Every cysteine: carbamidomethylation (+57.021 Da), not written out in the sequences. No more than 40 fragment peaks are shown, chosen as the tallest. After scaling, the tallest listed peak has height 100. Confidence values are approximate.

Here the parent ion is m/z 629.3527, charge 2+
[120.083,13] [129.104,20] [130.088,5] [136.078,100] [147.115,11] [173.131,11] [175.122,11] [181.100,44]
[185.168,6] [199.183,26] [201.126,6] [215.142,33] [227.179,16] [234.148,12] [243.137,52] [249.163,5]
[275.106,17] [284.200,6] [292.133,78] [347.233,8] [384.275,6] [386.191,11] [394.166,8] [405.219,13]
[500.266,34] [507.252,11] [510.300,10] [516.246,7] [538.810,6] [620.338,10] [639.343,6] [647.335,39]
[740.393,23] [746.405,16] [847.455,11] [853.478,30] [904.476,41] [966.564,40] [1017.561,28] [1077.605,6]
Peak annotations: {"y1-H2O": 129.104, "y1-NH3": 130.088, "immonium Y": 136.078, "y1": 147.115, "internal IS-CO": 173.131, "internal II-CO": 199.183, "internal IS": 201.126, "internal IT": 215.142, "internal II": 227.179, "y2": 234.148, "b2-NH3": 275.106, "b2": 292.133, "y3": 347.233, "internal TEY": 394.166, "b3": 405.219, "internal ITEY": 507.252, "y4": 510.300, "y9-H2O^2+": 538.810, "parent-H2O^2+": 620.338, "y5": 639.343, "y6": 740.393, "y7": 853.478, "y8": 966.564, "y9-NH3": 1077.605}
Hits: {"YQIITEYISK": "90%"}
Formula: C59H92N12O18 | Theoretical neutral mass: 1256.6653 Da | Bond coverage: 8 of 9 | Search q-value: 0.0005 | Measured neutral mass: 1256.691 Da | Order taken from the database: Y1-Q2

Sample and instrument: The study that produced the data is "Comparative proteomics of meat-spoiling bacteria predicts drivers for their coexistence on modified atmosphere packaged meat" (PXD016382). Sample conditions: material: bacterial cells; medium: meat simulation medium; time: exponential growth phase. Protease for the digest: trypsin. The mass spectrometer used was Q Exactive HF-X, with HCD as the fragmentation method.